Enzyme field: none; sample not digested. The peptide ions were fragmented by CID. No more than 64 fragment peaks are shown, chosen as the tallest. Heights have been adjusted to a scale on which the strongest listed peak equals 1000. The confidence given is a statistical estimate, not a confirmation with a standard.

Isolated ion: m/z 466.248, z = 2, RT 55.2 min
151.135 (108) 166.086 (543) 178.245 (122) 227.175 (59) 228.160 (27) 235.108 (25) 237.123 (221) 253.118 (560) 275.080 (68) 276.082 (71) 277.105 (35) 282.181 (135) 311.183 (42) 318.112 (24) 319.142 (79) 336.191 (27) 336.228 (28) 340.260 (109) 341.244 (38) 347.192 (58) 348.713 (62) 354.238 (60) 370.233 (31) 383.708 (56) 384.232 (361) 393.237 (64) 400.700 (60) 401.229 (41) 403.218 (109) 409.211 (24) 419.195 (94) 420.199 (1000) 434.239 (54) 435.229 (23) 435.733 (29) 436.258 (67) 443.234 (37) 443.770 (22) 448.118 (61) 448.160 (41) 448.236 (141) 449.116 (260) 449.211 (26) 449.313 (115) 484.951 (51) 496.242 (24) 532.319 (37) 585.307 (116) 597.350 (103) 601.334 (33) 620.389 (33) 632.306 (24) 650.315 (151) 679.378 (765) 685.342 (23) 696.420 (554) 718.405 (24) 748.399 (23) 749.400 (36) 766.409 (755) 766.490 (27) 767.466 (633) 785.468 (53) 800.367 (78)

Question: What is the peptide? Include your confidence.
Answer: IPAPGSGVSF [high, 99%]

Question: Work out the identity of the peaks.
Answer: 679.378 b8 | 766.409 b9 | 253.118 y2 | 166.086 y1 | 650.315 y7 | 282.181 b3 | 436.258 b5 | 235.108 y2-H2O | 409.211 y4 | 632.306 y7-H2O | 496.242 y5 | 748.399 b9-H2O

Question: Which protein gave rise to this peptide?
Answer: Serine/threonine-protein kinase D2 (PRKD2, Q9BZL6), residues 38 to 47.

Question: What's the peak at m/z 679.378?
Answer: m/z 679.378 is assigned as b8, that is, the first 8 residues (IPAPGSGV), charge 1+.

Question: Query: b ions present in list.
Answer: b3, b5, b8 and b9.